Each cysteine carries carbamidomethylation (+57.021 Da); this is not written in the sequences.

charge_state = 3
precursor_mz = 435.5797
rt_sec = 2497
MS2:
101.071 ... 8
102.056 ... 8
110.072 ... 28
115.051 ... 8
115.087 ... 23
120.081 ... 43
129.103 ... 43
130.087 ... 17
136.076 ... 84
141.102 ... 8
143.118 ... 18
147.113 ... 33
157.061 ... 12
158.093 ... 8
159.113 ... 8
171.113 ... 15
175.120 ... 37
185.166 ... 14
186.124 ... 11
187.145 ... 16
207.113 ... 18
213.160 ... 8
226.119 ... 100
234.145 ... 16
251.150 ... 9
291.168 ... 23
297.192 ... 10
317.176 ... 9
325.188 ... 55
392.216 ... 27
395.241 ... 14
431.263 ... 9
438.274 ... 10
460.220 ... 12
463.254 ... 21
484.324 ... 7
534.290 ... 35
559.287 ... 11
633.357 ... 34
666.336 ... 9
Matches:
1) YAPQVIVAATGSK (99%)
Molecular formula: C59H97N15O18; Calculated mass: 1303.7136 Da; Share of listed intensity explained: 51%; Measured neutral mass: 1303.717 Da
Peak labels: [(101.071, "immonium Q"), (129.103, "y1-H2O"), (130.087, "y1-NH3"), (136.076, "immonium Y"), (147.113, "y1"), (207.113, "a2"), (234.145, "y2"), (291.168, "y3"), (325.188, "int PQV"), (392.216, "y4"), (438.274, "int PQVI"), (460.220, "b4"), (463.254, "y5"), (534.290, "y6"), (559.287, "b5"), (633.357, "y7")]

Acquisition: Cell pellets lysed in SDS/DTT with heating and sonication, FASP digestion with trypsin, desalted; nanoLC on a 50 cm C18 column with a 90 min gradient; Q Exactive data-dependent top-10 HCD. Recorded for this sample: organism: Treponema sp. T19; material: cell pellet. Protein cleavage by trypsin. Measurements were performed with Q Exactive as the instrument.